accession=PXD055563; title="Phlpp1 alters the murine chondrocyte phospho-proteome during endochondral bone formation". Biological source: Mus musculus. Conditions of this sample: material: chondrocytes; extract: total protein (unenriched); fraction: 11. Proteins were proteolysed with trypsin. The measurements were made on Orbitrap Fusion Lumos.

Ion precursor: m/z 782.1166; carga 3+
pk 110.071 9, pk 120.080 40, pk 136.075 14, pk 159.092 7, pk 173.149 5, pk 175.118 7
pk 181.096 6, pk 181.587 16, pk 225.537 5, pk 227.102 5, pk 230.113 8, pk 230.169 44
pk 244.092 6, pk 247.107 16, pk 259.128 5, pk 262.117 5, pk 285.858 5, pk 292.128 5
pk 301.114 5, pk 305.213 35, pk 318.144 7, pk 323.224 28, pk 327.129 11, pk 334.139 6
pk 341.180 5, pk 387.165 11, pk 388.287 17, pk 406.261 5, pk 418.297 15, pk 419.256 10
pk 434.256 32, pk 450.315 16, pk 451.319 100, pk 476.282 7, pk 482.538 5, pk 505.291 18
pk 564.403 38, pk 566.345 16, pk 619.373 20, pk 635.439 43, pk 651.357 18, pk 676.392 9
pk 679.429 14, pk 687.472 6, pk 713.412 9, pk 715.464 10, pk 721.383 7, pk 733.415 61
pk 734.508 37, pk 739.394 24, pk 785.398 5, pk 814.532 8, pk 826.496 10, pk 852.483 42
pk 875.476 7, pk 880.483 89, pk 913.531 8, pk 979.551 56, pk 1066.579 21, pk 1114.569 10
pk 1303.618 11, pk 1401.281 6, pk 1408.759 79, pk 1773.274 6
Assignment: (+304.21)-NSLGGFVSTQDTVVALK(+304.21), 99%
Modified residues: a TMTpro tag on the N-terminus and a TMTpro tag on K17
Molecular formula: C92[13C]14H176N22[15N]4O32
Monoisotopic mass: 2343.3295 Da
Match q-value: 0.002
Protein match: CD109 antigen (Cd109, Q8R422)
Location: 1174-1190
Organism: Mus musculus
Precursor neutral mass: 2343.328 Da
Order taken from the database: S2-L3, T9-V13
Peak assignments:
* 451.319 = y1
* 880.483 = b6
* 733.415 = b5
* 979.551 = b7
* 635.439 = y3
* 852.483 = a6
* 120.080 = immonium F
* 564.403 = y2
* 734.508 = y4
* 305.213 = whole tag
* 1066.579 = b8
* 619.373 = b3
* 419.256 = b1
* 676.392 = b4
* 230.113 = TQ internal
* 244.092 = QD internal
* 262.117 = GGF internal
Another precursor seems to contribute: (+304.21)-EAFSLFDK(+304.21) [z=2] - b2 505.291, y2 566.345, y3 713.412, b4 739.394, y4 826.496, y5 913.531, b7 1114.569